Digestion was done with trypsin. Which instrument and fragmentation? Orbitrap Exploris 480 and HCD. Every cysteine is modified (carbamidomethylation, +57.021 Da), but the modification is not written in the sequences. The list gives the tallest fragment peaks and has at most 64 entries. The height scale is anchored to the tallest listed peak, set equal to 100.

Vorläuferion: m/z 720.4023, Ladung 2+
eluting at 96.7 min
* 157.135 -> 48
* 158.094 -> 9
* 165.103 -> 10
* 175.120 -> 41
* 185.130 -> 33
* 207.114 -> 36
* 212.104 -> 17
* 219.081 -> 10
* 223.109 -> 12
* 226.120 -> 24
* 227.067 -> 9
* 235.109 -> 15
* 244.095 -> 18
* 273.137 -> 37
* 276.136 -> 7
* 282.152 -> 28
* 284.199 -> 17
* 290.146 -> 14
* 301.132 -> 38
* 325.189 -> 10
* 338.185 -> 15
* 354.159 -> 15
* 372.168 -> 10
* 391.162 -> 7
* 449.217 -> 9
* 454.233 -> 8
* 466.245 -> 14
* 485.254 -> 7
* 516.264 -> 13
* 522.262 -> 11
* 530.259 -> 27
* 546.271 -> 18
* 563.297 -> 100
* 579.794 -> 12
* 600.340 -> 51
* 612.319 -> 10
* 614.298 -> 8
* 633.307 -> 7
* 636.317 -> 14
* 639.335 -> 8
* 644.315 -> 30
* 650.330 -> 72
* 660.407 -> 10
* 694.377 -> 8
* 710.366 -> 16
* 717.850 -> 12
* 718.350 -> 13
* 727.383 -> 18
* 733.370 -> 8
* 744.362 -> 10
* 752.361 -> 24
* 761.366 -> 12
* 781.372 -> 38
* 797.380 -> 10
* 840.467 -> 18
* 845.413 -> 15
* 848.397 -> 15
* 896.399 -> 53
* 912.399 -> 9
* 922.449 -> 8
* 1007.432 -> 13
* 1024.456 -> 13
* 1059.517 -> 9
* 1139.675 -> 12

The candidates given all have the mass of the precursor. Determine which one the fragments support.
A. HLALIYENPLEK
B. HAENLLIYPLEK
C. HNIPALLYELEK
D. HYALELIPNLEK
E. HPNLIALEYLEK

D, which is HYALELIPNLEK.

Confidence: 99%
Annotation: {"600.340": "y5+", "1139.675": "y10+", "301.132": "b2+ +HY", "372.168": "b3+ +A", "485.254": "b4+ +L", "614.298": "b5+ +E", "727.383": "b6+ +L", "840.467": "b7+ +I", "354.159": "b3-H2O+", "273.137": "a2+"}
Further peaks fit a co-eluting peptide: AIVM[Oxidation]AHAPDHVEFSVSFQDMSPQYR, charge 4, m/z 720.34; its peaks: y1+ 175.120, b2+ 185.130, b3+ 284.199, y2+ 338.185, y3+ 466.245, y4+ 563.297, b6+ 639.335, y5+ 650.330, b7+ 710.366, y6+ 781.372, y7+ 896.399, b9+ 922.449, y8+ 1024.456, b10+ 1059.517